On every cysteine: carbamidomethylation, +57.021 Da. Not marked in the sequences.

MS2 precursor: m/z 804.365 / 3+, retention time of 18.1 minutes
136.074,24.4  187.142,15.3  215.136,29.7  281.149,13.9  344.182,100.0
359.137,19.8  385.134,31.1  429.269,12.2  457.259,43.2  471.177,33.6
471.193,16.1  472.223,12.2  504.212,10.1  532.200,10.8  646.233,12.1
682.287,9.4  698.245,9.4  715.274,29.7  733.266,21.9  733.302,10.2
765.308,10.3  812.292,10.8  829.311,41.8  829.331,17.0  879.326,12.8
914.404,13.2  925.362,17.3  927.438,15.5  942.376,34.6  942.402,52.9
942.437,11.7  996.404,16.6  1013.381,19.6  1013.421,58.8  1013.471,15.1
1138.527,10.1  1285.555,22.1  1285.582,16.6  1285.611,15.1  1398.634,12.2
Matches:
1. TLEIPGNSDPNM(ox)IPDGDFNSYV - 0.90
Modifications: oxidation on M12; Chemical formula: C104H155N25O39S; Calculated monoisotopic mass: 2410.0635 Da; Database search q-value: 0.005; Order not fixed by the main ion series: T1-L2, P5-D9, P10-N11, P14-S20, Y21-V22
Fragment matches: b3+ (344.18), y9+ (1013.42), b4+ (457.26), int PDGD (385.13), b2+ (215.14), Imm-Y (136.07), int PNM(ox) (359.14), y9-NH3+ (996.40), b12+ (1285.58), b9+ (927.44), a2+ (187.14), y2+ (281.15), a4+ (429.27), int PNM(ox)I (472.22), b13+ (1398.63), int PDGDF (532.20), b11+ (1138.53)

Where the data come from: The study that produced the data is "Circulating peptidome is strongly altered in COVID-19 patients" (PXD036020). Sample origin: Homo sapiens. Plasma peptides enriched on QAE Sephadex A-25 anion exchange resin, eluted with 0.5% formic acid, heat-desorbed at 60 °C, C18 SPE desalted; reversed-phase C18 LC-MS/MS in positive ion mode. Recorded for this sample: material: citrate plasma; extract: peptides (anion exchange enrichment, C18 SPE); clinical group: mild COVID-19. The peptides under study were measured in the absence of a protease digestion step. Measurements were performed with Q Exactive Plus as the instrument.